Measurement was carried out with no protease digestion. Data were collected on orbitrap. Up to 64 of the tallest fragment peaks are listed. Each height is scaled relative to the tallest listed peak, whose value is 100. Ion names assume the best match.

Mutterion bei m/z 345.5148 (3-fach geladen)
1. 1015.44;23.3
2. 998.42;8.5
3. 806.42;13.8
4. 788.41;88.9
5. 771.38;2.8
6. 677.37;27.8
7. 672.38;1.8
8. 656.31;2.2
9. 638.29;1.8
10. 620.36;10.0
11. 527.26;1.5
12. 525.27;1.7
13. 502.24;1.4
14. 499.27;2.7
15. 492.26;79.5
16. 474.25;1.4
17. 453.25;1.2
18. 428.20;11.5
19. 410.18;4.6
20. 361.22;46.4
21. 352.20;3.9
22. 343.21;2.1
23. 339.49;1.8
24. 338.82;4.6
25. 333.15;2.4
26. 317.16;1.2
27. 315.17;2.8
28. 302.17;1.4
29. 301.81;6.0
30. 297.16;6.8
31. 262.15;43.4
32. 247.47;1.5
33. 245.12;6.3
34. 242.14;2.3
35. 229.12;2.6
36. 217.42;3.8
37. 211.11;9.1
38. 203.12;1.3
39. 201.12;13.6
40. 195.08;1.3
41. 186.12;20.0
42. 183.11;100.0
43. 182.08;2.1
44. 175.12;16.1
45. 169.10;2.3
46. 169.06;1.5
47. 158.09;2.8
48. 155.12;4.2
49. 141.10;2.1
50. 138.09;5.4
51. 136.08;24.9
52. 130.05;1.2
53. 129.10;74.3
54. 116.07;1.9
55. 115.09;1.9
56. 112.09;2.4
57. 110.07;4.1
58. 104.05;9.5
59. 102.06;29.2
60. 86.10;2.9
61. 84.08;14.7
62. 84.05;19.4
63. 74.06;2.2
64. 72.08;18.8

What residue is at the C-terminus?
Arginine, written R.

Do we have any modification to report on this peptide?
None.

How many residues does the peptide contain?
Residue count: 9.

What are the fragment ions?
175.12 is y1 +R | 262.15 is y2 +S | 361.22 is y3 +V | 492.26 is y4 +M | 620.36 is y5 +K | 677.37 is y6 +G | 806.42 is y7 +E | 453.25 is y8++ +V | 229.12 is b2 +EV | 158.09 is y1-NH3 | 245.12 is y2-NH3 | 343.21 is y3-H2O | 474.25 is y4-H2O | 302.17 is y5-NH3++ | 788.41 is y7-H2O | 211.11 is b2-H2O | 525.27 is b5-H2O | 656.31 is b6-H2O | 102.06 is a1 | 201.12 is a2 | 186.12 is internal GK | 297.16 is internal EGK-H2O | 315.17 is internal EGK | 317.16 is internal GKM | 84.05 is imm(E-H2O) | 84.08 is imm(K-NH3) | 104.05 is imm(M) | 112.09 is imm(R-NH3)

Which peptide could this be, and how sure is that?
EVEGKMVSR
Estimated probability: 0.99
Not ruled out: -